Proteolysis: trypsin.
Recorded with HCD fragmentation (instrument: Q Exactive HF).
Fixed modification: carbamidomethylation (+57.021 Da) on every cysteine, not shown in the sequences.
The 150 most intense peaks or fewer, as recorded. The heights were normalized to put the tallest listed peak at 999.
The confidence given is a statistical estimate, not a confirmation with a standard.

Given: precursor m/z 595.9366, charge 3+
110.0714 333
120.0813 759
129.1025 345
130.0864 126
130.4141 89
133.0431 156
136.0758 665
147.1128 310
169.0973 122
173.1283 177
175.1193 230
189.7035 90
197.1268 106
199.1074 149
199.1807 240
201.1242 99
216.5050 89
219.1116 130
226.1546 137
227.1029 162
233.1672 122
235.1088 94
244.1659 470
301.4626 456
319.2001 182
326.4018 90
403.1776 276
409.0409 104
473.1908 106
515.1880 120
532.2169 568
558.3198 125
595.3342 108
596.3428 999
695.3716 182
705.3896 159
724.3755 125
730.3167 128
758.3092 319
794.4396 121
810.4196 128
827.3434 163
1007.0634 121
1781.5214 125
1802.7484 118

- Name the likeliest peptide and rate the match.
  {"RMDEPECYFNSLPK": "99%"}

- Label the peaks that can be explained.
  120.0813 imm F, 136.0758 imm Y, 532.2169 b4, 244.1659 y2, 129.1025 y1-H2O, 758.3092 b6, 147.1128 y1, 403.1776 b3, 173.1283 int. SL-CO, 227.1029 int. EP, 705.3896 y6, 133.0431 imm C(cam), 199.1074 int. EP-CO, 226.1546 y2-H2O, 730.3167 a6, 130.0864 y1-NH3, 558.3198 y5, 515.1880 b4-NH3, 201.1242 int. SL

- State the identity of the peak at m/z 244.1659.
  Peak m/z 244.1659 -> y2: the last 2 residues (PK), charge 1+.